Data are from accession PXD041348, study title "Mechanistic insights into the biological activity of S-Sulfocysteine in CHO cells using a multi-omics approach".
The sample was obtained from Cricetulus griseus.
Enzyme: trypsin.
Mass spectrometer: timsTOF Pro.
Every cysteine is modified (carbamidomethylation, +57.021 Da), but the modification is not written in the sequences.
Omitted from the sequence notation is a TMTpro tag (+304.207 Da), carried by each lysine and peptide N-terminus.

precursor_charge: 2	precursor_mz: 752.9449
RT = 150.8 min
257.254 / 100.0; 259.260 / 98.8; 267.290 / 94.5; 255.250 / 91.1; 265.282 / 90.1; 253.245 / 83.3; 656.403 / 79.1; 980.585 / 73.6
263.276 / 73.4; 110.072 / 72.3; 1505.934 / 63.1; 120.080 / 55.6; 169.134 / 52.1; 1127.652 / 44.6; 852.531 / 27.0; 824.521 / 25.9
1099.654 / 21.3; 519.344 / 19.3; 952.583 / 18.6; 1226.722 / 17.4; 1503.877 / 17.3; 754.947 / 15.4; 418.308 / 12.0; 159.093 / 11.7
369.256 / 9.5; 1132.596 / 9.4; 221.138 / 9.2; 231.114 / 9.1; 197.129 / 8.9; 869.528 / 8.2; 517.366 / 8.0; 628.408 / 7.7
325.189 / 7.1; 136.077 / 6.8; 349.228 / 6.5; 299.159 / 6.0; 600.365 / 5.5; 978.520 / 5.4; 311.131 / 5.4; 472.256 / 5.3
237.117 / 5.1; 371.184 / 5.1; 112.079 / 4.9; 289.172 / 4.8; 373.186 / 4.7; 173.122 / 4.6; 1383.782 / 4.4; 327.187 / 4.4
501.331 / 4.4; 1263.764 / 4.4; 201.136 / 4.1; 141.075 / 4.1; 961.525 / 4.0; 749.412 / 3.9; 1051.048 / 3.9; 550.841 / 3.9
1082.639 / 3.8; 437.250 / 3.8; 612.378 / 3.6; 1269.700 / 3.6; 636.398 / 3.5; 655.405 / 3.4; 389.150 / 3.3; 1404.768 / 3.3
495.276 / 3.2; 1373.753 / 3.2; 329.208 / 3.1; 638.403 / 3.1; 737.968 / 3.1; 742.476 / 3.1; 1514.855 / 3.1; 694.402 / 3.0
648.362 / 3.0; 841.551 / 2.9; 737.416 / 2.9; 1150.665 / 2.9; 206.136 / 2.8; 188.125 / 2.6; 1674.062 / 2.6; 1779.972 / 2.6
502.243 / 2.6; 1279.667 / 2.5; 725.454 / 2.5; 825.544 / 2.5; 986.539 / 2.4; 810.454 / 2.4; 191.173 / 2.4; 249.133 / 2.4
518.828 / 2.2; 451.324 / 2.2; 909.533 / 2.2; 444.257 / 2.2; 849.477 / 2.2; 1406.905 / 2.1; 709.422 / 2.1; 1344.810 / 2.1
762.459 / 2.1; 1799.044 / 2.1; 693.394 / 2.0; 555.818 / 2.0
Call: LTHPVQFVFL
ID confidence: firm, 98%
Modified residues: only the fixed ones; Chemical formula: C68[13C]7H114N14[15N]2O16; Monoisotopic mass: 1503.8774 Da; Precursor error: -1.4 ppm; Intensity explained: 30%; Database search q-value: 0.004; Neutral mass: 1503.875 Da; Order not shown by the fragments: L1-T2, P4-V5, F9-L10
Peak identities: imm(H) (110.072); imm(F) (120.080); internal PVQ (325.189); internal PVQF (472.256); b2-H2O (501.331); b2 (519.344); b7-NH3^2+ (555.818); a3 (628.408); b3-H2O (638.403); b3 (656.403); y7 (849.477); b5 (852.531); a6 (952.583); b6 (980.585); y8 (986.539); a7 (1099.654); b7 (1127.652); b8 (1226.722)